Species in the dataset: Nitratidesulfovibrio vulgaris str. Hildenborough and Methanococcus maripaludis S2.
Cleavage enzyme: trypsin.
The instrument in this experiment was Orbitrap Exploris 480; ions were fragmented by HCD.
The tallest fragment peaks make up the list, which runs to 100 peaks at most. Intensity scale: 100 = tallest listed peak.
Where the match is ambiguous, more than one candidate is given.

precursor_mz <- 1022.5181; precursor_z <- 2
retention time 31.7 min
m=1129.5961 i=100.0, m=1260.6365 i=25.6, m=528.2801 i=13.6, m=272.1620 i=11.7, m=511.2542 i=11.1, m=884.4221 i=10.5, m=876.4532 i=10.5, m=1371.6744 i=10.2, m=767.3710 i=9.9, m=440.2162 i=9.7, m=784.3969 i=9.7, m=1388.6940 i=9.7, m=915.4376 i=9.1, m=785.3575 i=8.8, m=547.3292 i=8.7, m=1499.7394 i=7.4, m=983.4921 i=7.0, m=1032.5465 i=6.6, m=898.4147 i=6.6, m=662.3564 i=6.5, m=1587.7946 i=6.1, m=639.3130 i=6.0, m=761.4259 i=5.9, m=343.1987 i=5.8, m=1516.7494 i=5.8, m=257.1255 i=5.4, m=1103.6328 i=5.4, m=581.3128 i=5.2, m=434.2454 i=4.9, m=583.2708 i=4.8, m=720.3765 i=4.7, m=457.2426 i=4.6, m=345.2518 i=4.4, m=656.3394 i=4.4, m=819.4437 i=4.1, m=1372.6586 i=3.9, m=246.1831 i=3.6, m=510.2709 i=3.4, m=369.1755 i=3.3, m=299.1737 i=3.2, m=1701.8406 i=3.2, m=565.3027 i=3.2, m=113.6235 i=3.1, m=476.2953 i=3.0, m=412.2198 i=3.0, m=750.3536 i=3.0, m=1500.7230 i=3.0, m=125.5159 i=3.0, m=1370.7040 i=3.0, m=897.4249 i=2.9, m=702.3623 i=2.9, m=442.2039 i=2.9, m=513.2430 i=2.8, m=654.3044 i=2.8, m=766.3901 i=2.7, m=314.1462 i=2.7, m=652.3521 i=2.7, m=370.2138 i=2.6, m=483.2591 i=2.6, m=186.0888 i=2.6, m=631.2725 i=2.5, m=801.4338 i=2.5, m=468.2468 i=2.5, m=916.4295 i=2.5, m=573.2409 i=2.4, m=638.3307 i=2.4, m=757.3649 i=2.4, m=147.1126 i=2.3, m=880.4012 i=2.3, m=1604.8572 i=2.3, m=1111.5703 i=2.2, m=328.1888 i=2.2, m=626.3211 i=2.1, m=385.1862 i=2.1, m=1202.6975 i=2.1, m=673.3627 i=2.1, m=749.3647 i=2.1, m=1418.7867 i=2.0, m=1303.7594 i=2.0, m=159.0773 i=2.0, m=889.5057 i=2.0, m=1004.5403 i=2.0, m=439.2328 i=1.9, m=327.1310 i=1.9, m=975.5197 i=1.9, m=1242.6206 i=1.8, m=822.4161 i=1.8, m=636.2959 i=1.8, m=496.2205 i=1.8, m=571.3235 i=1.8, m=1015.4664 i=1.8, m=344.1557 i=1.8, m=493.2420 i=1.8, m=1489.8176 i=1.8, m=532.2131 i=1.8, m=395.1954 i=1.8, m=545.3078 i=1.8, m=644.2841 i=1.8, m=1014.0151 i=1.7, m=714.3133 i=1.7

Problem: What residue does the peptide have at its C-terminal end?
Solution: Lysine, written K.

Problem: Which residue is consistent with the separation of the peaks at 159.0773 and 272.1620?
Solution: A gap of 113.0847 fits leucine or isoleucine (L/I), residue mass 113.0841.

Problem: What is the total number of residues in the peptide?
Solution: The peptide has 20 residues.

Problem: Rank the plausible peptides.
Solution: SALANAQQMPGVDVDAMVVK, probability 99%

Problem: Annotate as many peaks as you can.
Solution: 147.1126 y1 | 159.0773 b2 | 186.0888 internal AN | 246.1831 y2 | 257.1255 internal QQ | 272.1620 b3 | 299.1737 internal LAN | 314.1462 internal NAQ | 343.1987 b4 | 345.2518 y3 | 369.1755 internal PGVD | 385.1862 internal ANAQ | 439.2328 b5-H2O | 440.2162 b5-NH3 | 442.2039 internal NAQQ | 457.2426 b5 | 468.2468 internal PGVDV | 476.2953 y4 | 510.2709 b6-H2O | 511.2542 b6-NH3 | 528.2801 b6 | 547.3292 y5 | 565.3027 y11++ | 583.2708 internal PGVDVD | 638.3307 b7-H2O | 639.3130 b7-NH3 | 656.3394 b7 | 662.3564 y6 | 761.4259 y7 | 766.3901 b8-H2O | 767.3710 b8-NH3 | 784.3969 b8 | 876.4532 y8 | 897.4249 b9-H2O | 898.4147 b9-NH3 | 915.4376 b9 | 975.5197 y9 | 1032.5465 y10 | 1129.5961 y11 | 1242.6206 y12-H2O | 1260.6365 y12 | 1371.6744 y13-NH3 | 1388.6940 y13 | 1499.7394 y14-NH3 | 1516.7494 y14 | 1587.7946 y15 | 1701.8406 y16
Probable second peptide in the scan: IVDIDADTVTLDLGETKVK [z=2] - 328.1888 b3 | 889.5057 y8 | 1103.6328 y10 | 1202.6975 y11 | 1303.7594 y12 | 1418.7867 y13 | 1489.8176 y14